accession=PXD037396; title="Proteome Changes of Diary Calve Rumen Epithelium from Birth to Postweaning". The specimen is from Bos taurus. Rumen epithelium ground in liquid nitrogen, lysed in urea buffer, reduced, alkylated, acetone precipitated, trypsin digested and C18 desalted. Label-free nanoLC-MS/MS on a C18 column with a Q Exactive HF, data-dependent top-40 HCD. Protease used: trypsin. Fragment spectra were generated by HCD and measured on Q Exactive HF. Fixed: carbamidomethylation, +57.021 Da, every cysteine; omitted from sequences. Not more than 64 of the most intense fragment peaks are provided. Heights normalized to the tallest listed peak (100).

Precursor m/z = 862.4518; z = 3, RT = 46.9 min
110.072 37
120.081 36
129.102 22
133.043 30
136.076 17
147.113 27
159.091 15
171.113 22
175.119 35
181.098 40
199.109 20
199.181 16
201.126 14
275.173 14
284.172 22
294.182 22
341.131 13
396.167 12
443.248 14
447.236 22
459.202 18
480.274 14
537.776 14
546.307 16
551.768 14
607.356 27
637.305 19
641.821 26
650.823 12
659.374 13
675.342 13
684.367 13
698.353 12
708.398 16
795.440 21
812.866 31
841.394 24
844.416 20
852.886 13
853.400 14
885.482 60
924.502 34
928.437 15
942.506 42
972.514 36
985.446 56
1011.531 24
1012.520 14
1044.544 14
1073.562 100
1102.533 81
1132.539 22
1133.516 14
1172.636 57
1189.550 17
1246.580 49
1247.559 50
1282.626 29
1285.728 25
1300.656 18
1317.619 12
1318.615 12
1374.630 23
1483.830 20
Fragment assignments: 110.072 immonium H, 120.081 immonium F, 129.102 y1-18, 133.043 immonium C(cam), 136.076 immonium Y, 147.113 y1, 171.113 int. PT-28, 181.098 int. PT-18, 199.109 int. PT, 199.181 a2, 284.172 y2, 443.248 y7^2, 447.236 y3, 546.307 y4, 551.768 b10^2, 607.356 b6, 641.821 b12-18^2, 650.823 b12^2, 675.342 y5, 698.353 b13-18^2, 708.398 b7, 795.440 b8, 885.482 y7, 924.502 b9-18, 942.506 b9, 972.514 y8, 1011.531 b19-18^2, 1073.562 y9, 1102.533 b10, 1172.636 y10, 1282.626 b12-18, 1285.728 y11, 1300.656 b12, 1483.830 y13
Candidates:
1. ILSHGVTSFCPTLVTSPLEVYHK, 99%
Calculated monoisotopic mass: 2584.3359 Da
Intensity explained: 62%
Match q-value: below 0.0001
Protein match: N-acetylglucosamine-6-phosphate deacetylase (AMDHD2, A7MBC0)
Position in protein: 98-120
Observed mass: 2584.334 Da